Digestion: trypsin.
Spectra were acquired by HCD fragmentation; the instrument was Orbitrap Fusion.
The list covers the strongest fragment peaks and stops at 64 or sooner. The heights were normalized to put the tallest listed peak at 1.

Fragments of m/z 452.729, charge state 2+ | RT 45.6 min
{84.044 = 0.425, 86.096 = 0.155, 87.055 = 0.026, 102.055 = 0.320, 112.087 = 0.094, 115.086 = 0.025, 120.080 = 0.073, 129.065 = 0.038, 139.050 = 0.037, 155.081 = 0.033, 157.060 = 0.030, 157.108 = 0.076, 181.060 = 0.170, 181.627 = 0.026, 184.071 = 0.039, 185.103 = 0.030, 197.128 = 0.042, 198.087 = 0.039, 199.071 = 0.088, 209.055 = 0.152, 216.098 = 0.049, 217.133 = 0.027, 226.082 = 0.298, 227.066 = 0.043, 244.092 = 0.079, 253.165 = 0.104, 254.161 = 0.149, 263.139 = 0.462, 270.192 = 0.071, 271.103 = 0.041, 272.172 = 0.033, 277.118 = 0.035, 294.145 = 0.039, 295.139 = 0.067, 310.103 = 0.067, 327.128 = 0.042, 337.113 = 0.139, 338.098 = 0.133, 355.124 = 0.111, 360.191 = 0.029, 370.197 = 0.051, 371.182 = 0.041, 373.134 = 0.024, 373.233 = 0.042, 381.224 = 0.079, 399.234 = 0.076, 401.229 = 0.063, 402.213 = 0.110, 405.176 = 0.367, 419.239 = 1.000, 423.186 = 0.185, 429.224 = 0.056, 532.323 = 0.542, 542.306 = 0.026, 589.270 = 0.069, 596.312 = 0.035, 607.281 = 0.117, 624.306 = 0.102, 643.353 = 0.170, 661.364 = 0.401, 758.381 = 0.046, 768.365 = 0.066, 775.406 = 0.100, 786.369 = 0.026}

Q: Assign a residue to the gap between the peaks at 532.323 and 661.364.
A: The residue matching the gap of 129.041 is glutamate (E), residue mass 129.043.

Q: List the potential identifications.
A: ENEIRPF
Reliability: secure, 99%
Lower-ranked matches: nothing close

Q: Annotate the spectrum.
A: 84.044: Imm-E-H2O, 86.096: Imm-L/I, 87.055: Imm-N, 102.055: a1, 112.087: Imm-R-NH3, 120.080: Imm-F, 216.098: a2, 226.082: b2-H2O, 227.066: b2-NH3, 244.092: b2, 254.161: int(RP), 263.139: y2, 270.192: int(IR), 355.124: b3-H2O, 373.134: b3, 381.224: int(EIR-H2O), 399.234: int(EIR), 401.229: y3-H2O, 402.213: y3-NH3, 419.239: y3, 532.323: y4, 624.306: b5-H2O, 643.353: y5-H2O, 661.364: y5, 758.381: y6-NH3, 775.406: y6

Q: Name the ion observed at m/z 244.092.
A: The m/z 244.092 peak is b2, meaning the first 2 residues (EN), charge 1+.

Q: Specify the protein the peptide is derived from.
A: Ferredoxin-dependent glutamate synthase 1, chloroplastic/mitochondrial (GLU1, Q9ZNZ7), residues 366 to 372 (not unique: other genes encoding it, 3).